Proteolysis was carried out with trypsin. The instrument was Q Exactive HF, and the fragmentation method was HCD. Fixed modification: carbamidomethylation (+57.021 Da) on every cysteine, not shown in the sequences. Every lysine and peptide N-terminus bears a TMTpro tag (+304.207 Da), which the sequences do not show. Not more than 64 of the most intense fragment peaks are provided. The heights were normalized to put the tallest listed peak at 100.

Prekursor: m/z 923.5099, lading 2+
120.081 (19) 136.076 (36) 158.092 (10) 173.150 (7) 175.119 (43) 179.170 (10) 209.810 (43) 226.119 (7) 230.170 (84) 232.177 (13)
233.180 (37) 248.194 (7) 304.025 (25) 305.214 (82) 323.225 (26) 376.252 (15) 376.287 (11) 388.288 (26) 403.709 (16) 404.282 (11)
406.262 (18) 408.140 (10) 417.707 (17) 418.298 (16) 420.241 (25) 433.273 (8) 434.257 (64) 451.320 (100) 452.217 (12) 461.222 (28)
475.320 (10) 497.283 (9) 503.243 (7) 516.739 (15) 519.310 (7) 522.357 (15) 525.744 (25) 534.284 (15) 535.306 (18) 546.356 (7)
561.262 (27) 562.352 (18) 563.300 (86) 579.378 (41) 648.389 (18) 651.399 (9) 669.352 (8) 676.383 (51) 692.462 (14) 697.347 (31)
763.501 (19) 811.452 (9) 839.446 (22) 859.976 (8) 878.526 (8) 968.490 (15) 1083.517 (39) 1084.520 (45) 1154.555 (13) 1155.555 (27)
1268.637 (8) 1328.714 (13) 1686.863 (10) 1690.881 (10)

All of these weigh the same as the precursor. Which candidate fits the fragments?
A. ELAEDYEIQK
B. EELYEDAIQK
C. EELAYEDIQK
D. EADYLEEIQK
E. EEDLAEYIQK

Result: B, EELYEDAIQK.

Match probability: 0.99
Peak identities:
136.076,immonium Y
305.214,intact tag
406.262,a1
408.140,YED internal
434.257,b1
451.320,y1
535.306,a2
562.352,y2-NH3
563.300,b2
579.378,y2
648.389,a3
676.383,b3
692.462,y3
763.501,y4
811.452,a4
839.446,b4
878.526,y5
968.490,b5
1083.517,b6
1084.520,b6 13C
1154.555,b7